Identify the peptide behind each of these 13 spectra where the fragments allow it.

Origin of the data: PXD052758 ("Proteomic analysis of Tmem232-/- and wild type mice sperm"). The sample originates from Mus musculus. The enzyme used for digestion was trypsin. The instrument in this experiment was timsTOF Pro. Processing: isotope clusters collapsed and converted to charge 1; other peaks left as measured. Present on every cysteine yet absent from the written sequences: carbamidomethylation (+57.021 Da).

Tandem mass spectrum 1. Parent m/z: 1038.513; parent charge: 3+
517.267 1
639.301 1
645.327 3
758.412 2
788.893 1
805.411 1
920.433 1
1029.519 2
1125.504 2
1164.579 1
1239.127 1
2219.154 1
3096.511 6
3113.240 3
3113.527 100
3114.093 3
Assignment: RLEAAYTDLQQILESEKDLEEAEEYK
How sure: 0.90
PTMs: none | Neutral mass: 3112.517 Da
Ions assigned:
3113.527 → p
645.327 → b11++
1125.504 → y9
758.412 → b13++
1164.579 → b20-H2O++
920.433 → b8
517.267 → b9++
639.301 → y5
805.411 → b7

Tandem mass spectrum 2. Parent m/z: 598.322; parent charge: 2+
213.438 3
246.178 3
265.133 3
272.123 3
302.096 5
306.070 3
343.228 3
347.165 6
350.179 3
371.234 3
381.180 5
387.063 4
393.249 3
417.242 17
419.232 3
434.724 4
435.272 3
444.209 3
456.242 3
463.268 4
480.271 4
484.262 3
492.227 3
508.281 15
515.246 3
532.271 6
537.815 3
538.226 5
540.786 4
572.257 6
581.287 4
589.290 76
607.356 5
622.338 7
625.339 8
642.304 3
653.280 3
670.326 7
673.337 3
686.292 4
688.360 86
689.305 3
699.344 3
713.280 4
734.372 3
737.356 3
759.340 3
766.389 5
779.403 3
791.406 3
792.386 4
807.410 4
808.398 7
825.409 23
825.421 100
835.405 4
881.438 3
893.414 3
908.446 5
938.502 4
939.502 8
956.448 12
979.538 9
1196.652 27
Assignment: SGLIHVGDELR
How sure: 0.99
PTMs: none | Neutral mass: 1194.629 Da
Ions assigned:
825.421 → y7
688.360 → y6
589.290 → y5
417.242 → y3
508.281 → b5
808.398 → y7-NH3
532.271 → y4
607.356 → b6
908.446 → b9
302.096 → internal GDE
807.410 → y7-H2O
938.502 → y8
515.246 → y4-NH3
779.403 → b8
272.123 → internal VGD

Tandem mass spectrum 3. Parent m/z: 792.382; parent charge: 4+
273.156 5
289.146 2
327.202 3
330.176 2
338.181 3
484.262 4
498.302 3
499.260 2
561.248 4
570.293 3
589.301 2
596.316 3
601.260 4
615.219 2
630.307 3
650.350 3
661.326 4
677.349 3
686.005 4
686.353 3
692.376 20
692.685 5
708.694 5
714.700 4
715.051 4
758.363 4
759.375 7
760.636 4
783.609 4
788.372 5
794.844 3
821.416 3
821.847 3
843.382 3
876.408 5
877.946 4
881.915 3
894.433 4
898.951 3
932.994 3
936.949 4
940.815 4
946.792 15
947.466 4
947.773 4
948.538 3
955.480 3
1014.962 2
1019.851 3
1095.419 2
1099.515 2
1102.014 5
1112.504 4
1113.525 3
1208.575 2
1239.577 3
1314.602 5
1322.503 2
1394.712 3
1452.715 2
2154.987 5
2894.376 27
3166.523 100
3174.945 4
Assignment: SGKGPIVMELQTYRYHGHSMSDPGISYR
How sure: 0.90
PTMs: none | Neutral mass: 3165.499 Da
Ions assigned:
3166.523 → p
2894.376 → y25
692.376 → y6
273.156 → b3
2154.987 → y18
876.408 → y22+++
1112.504 → y10
894.433 → y8
714.700 → b19+++
758.363 → b20+++
843.382 → y21+++
794.844 → y14-H2O++
570.293 → internal PIVME
338.181 → y2
881.915 → y15++
330.176 → b4

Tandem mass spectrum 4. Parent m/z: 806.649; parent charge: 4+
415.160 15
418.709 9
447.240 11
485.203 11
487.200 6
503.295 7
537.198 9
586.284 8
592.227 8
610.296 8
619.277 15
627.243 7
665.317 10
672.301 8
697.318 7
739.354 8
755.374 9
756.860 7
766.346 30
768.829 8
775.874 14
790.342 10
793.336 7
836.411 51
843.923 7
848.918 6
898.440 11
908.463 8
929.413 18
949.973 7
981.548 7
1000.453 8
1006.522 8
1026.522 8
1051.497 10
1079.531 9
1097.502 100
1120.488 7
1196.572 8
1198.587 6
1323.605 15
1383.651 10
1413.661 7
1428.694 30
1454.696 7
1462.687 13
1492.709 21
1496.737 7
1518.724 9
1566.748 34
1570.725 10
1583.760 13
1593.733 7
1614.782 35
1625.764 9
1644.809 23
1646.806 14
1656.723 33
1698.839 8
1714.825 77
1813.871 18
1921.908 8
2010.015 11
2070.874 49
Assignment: MKETAEAFLGHNVTNAVITVPAYFNDSQR
How sure: 0.90
PTMs: none | Neutral mass: 3222.567 Da
Ions assigned:
1097.502 → y9
1714.825 → b16
766.346 → y6
1428.694 → b13
929.413 → y7
1813.871 → b17
619.277 → y5
2010.015 → b19-H2O
898.440 → y16++
665.317 → b12++
1625.764 → b15-H2O
1000.453 → y8
1196.572 → y10
672.301 → b6-H2O
756.860 → b14-NH3++
848.918 → b16-H2O++

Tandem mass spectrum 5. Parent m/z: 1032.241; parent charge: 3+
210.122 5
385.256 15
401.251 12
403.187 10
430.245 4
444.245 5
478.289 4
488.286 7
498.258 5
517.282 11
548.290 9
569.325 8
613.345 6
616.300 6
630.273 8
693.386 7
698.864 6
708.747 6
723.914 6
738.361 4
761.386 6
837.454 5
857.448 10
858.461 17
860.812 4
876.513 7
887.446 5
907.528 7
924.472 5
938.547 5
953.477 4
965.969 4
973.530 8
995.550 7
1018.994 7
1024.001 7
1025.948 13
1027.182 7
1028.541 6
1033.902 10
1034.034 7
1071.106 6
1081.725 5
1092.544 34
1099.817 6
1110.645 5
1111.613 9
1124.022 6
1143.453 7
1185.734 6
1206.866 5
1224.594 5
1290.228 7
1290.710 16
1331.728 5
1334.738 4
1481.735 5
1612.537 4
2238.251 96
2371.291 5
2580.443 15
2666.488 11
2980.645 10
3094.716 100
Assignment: LPAFSPLMPPAVISQTLLLDNPHKEPIR
How sure: 0.90
PTMs: none | Neutral mass: 3093.701 Da
Ions assigned:
3094.716 → p
2238.251 → y20
385.256 → y3
2666.488 → y24
857.448 → b8
973.530 → y8-NH3
1290.228 → y23++
876.513 → y7
1071.106 → y19++
613.345 → b6
837.454 → y14++
1110.645 → y20-H2O++
1331.728 → y11
430.245 → y7-NH3++
1334.738 → b13

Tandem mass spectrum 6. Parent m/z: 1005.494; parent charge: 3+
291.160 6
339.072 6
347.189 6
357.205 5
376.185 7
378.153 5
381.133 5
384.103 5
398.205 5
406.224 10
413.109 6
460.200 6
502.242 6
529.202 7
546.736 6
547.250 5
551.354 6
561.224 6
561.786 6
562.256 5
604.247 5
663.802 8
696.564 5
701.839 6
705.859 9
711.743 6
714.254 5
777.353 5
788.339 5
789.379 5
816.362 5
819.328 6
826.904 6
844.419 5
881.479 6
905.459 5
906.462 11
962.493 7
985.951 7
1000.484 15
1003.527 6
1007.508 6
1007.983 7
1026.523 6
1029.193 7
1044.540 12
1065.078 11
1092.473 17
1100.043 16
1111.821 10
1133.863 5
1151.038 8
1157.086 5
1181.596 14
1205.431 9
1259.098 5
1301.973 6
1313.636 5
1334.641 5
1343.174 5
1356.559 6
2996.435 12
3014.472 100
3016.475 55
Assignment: KSDEENLFEIITADEVHYYLQAATSK
How sure: 0.90
PTMs: none | Neutral mass: 3013.460 Da
Ions assigned:
1092.473 → b9
1100.043 → y19++
1181.596 → y10
1044.540 → y9
406.224 → y4
985.951 → b17++
881.479 → y8
701.839 → b12-NH3++
1026.523 → y18++
460.200 → b4
546.736 → b9++
789.379 → y14-H2O++
816.362 → b7
905.459 → y16++

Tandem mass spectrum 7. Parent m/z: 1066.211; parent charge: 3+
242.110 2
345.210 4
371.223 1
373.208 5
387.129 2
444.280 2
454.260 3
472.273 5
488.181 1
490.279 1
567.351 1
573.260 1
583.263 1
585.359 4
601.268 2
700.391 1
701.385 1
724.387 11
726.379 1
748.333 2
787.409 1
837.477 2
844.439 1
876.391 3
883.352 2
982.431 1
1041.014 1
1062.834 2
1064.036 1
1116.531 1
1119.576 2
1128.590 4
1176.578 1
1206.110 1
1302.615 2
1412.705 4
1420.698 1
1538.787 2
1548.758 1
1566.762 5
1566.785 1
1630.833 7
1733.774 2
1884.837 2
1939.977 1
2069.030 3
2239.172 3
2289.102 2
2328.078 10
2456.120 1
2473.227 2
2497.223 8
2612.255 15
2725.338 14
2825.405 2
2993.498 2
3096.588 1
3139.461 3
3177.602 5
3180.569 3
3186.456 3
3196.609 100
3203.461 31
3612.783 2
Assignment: TTGIVLDSGDGVTHNVPIYEGYALPHAIMR
How sure: 0.99
PTMs: none | Neutral mass: 3195.611 Da
Ions assigned:
3196.609 → p
2612.255 → y24
2725.338 → y25
724.387 → y6
2497.223 → y23
1630.833 → y14
373.208 → b4
472.273 → b5
1128.590 → y10
585.359 → b6
1412.705 → y26++
345.210 → a4
454.260 → b5-H2O
2069.030 → b20
444.280 → a5
1119.576 → y20++
1538.787 → a16
242.110 → b3-H2O
2473.227 → b24
2289.102 → b22
837.477 → y7
490.279 → y4
567.351 → b6-H2O
1548.758 → b16-H2O
1420.698 → y12
844.439 → b9
700.391 → b7
1566.785 → b16
787.409 → b8
1939.977 → b19

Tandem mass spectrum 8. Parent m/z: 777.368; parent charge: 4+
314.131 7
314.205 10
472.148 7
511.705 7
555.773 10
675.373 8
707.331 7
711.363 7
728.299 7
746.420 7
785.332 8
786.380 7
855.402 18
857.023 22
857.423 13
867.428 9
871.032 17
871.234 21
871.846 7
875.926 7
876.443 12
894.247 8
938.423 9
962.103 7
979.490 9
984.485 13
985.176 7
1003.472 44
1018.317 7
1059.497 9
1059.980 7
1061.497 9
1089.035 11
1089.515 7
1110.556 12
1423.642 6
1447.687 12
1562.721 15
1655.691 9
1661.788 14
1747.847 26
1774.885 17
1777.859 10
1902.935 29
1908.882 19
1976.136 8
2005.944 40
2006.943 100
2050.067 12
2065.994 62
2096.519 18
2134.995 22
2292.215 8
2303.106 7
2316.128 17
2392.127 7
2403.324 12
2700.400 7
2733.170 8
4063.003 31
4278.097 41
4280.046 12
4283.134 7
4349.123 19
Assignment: LIQNMDASVEPCTDFFKYACGGWLKR
How sure: 0.90
PTMs: only the fixed ones | Neutral mass: 3105.443 Da
Ions assigned:
1003.472 → y16++
2005.944 → y16
2134.995 → y17
1908.882 → y15
855.402 → b8-H2O
876.443 → y7
1110.556 → y9
555.773 → y9++
1059.497 → y17-NH3++
2392.127 → y20
786.380 → b7
2303.106 → y19-H2O

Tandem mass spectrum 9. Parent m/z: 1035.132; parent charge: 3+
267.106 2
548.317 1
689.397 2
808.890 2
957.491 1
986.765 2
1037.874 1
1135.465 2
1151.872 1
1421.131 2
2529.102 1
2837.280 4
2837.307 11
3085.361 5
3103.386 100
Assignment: HEPLVLFCESCDTLTCRDCQLNAHK
How sure: 0.60
Not ruled out: another sequence or form 0.40
Neutral mass: 3102.374 Da
Ions assigned:
3103.386 → p
2837.280 → y23
267.106 → b2
808.890 → y13++
689.397 → b6

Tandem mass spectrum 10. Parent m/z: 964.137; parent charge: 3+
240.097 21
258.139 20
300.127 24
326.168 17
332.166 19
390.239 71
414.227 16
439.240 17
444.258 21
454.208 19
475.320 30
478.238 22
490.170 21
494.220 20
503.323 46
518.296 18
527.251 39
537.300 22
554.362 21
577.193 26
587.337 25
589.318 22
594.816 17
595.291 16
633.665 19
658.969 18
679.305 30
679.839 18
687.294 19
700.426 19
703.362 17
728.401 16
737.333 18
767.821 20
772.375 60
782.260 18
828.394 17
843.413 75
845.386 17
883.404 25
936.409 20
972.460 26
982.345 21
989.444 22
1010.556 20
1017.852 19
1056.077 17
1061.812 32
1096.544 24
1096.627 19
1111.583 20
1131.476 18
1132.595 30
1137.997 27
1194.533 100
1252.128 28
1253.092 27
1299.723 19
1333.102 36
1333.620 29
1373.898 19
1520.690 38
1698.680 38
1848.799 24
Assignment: ILYLLNQGEHFGTMEATEAFFAMTR
How sure: 0.90
PTMs: none | Neutral mass: 2889.389 Da
Ions assigned:
1194.533 → y21++
843.413 → y7
390.239 → b3
772.375 → y6
503.323 → b4
1137.997 → y20++
972.460 → y8
300.127 → internal NQG
478.238 → y4

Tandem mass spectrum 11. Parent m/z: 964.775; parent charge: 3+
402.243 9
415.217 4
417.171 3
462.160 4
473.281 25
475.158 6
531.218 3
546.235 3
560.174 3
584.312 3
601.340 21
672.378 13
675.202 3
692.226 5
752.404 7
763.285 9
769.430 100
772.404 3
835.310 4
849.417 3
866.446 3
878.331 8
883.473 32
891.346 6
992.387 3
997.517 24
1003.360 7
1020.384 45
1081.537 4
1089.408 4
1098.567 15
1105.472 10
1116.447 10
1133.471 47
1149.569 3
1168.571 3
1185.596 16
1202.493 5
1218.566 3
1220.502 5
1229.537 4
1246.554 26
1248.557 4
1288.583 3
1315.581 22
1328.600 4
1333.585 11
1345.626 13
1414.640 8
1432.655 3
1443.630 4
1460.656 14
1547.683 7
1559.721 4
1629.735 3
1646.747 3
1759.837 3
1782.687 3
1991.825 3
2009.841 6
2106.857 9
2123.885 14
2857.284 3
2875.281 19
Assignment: GQCEKCQEILSVDCSTNNPAQANLR
How sure: 0.99
PTMs: only the fixed ones | Neutral mass: 2891.303 Da
Ions assigned:
769.430 → y7
1133.471 → b9
1020.384 → b8
883.473 → y8
1246.554 → b10
473.281 → y4
997.517 → y9
1315.581 → b11-H2O
601.340 → y5
1185.596 → y11
1098.567 → y10
1460.656 → y13
2123.885 → b18
1345.626 → y12
672.378 → y6
1333.585 → b11
1105.472 → a9
1116.447 → b9-NH3
402.243 → y3
2106.857 → b18-NH3
763.285 → b6
1414.640 → b12-H2O
752.404 → y7-NH3
1547.683 → b13
1003.360 → b8-NH3
891.346 → b7
2009.841 → b17
475.158 → b4
1443.630 → y13-NH3
1328.600 → y12-NH3
1559.721 → y14
415.217 → internal LSVD
1229.537 → b10-NH3
1081.537 → y10-NH3
584.312 → y5-NH3
1218.566 → a10
1646.747 → y15
1759.837 → y16
1629.735 → y15-NH3
531.218 → internal CQEI
866.446 → y8-NH3
546.235 → internal QCEK
417.171 → internal STNN
1432.655 → b12
1168.571 → y11-NH3
992.387 → a8
1991.825 → b17-H2O

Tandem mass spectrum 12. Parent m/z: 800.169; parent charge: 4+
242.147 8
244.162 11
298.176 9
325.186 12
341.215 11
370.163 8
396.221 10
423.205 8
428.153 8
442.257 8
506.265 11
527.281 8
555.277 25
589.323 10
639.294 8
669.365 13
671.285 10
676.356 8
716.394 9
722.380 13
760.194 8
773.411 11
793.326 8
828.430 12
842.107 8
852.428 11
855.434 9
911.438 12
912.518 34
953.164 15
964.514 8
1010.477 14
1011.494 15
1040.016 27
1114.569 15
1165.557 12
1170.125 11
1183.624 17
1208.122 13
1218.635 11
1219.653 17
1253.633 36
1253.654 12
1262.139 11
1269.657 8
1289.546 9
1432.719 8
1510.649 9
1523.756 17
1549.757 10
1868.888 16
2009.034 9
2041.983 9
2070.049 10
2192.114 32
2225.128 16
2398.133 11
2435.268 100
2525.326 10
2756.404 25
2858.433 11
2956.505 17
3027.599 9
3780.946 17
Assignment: GIAVTAYSPLGSPDRPYAKPEDPVVMEIPK
How sure: 0.90
PTMs: none | Neutral mass: 3196.647 Da
Ions assigned:
2435.268 → y22
912.518 → y8
2756.404 → y25
2956.505 → y27
2225.128 → y20
953.164 → y26+++
669.365 → internal PVVMEI
1253.654 → y11
341.215 → b4
244.162 → y2
298.176 → internal SPL
3027.599 → y28
716.394 → y6
964.514 → b19-NH3++
676.356 → b7
242.147 → b3

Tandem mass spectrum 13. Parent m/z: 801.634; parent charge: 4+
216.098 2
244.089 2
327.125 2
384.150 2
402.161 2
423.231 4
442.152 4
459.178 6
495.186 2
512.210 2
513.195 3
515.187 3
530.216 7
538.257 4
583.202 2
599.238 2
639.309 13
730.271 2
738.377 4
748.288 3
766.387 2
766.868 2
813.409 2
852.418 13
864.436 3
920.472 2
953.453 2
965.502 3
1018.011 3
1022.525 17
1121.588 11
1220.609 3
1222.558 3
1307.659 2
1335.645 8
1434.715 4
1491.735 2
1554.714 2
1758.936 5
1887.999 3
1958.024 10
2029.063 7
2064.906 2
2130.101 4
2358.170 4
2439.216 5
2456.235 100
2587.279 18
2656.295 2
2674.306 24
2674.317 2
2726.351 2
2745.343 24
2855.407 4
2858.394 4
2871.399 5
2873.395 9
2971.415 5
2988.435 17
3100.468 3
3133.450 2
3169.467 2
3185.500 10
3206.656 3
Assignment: NTDQASMPDNTAAQKVCHLVGINVTDFTR
How sure: 0.99
PTMs: only the fixed ones | Neutral mass: 3202.507 Da
Ions assigned:
2456.235 → y22
2745.343 → y25
2674.306 → y24
2587.279 → y23
1022.525 → y9
2988.435 → y27
852.418 → y7
639.309 → y5
1121.588 → y10
1958.024 → y17
2873.395 → y26
2029.063 → y18
530.216 → b5
459.178 → b4
1758.936 → y15
2439.216 → y22-NH3
2971.415 → y27-NH3
2130.101 → y19
2855.407 → y26-H2O
423.231 → y3
738.377 → y6
538.257 → y4
442.152 → b4-NH3
748.288 → b7
965.502 → y8
513.195 → b5-NH3
599.238 → b6-H2O
512.210 → b5-H2O
216.098 → b2
402.161 → internal DQAS
2064.906 → b19-H2O
2656.295 → y24-H2O
766.387 → y13++